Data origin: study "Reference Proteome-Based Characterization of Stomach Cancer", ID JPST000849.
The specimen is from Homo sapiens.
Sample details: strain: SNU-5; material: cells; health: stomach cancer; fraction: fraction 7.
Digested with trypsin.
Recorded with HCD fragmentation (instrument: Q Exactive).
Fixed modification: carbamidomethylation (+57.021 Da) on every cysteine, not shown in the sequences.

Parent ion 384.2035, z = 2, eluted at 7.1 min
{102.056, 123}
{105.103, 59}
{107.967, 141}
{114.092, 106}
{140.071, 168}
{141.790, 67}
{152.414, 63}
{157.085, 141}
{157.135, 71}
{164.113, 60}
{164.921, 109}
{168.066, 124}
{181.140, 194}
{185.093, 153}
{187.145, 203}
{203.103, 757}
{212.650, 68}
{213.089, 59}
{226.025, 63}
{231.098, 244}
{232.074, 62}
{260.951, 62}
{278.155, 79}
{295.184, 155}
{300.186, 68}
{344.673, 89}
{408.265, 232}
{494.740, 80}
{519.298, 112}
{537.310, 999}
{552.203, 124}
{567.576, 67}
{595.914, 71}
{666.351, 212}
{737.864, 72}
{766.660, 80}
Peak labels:
m/z 181.140: y1 +R(+6)
m/z 408.265: y4 +AVG
m/z 537.310: y5 +E
m/z 666.351: y6 +E
m/z 231.098: b2 +TE
m/z 164.113: y1-17
m/z 519.298: y5-18
m/z 213.089: b2-18
m/z 203.103: a2
m/z 102.056: Imm-E
Putative peptide: TEEAVGR(+6)
How sure: near certain
PTMs: a heavy SILAC label on R7 | Molecular formula: C24[13C]6H52N10O13 | Theoretical neutral mass: 766.3917 Da | Error: +1.0 ppm | Matched intensity: 54% | Cleavages seen: 4 of 6 | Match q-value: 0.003 | Species: Homo sapiens | Order taken from the database: A4-G6